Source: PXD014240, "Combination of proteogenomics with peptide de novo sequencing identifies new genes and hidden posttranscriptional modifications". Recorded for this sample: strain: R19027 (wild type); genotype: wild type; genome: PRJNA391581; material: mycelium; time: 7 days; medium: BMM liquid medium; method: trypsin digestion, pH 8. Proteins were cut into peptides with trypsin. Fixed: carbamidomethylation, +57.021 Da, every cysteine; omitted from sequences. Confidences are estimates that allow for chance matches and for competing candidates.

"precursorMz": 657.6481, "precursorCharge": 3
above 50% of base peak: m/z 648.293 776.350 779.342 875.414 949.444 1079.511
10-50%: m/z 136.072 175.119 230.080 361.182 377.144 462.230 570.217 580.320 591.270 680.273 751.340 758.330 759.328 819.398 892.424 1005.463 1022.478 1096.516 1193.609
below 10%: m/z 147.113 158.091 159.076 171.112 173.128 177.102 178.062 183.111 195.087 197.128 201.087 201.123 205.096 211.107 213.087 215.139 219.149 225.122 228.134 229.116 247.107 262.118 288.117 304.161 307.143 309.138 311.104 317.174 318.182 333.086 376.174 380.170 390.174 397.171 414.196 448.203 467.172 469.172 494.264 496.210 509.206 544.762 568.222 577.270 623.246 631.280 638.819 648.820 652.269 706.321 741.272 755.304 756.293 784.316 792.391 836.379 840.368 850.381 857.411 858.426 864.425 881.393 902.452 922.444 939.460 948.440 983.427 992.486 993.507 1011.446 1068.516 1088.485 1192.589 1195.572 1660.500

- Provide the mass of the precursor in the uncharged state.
  The expression (m/z − 1.00728) × 3 evaluates to 1969.922 Da.

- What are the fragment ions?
  175.119 is y1, 304.161 is y2, 361.182 is y3, 462.230 is y4, 591.270 is y5, 648.293 is y6, 776.350 is y7, 875.414 is y8, 1022.478 is y9, 1079.511 is y10, 1192.589 is y11, 195.087 is b2, 380.170 is b5, 509.206 is b6, 623.246 is b8, 680.273 is b9, 779.342 is b10, 390.174 is b10(2+), 892.424 is b11, 949.444 is b12, 1096.516 is b13, 1195.572 is b14, 158.091 is y1-NH3, 758.330 is y7-H2O, 759.328 is y7-NH3, 857.411 is y8-H2O, 1005.463 is y9-NH3, 948.440 is y20-H2O(2+), 864.425 is a11, 1068.516 is a13, 159.076 is internal-TG, 171.112 is internal-LG, 177.102 is internal-GF-CO, 205.096 is internal-GF, 228.134 is internal-VQ, 288.117 is internal-GET, 318.182 is internal-LGF, 414.196 is internal-VQGE

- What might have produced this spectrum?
    GHAGGEGGGVLGFVQGETGER, very strong, 99%

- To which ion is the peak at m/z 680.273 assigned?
  The ion b9 accounts for m/z 680.273: the first 9 residues (GHAGGEGGG), charge 1+.

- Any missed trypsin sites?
  Count: 0.

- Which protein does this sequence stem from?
  WD40 repeat-like protein (SMACR_05993, A0A8S8ZQU4), residues 607 to 627.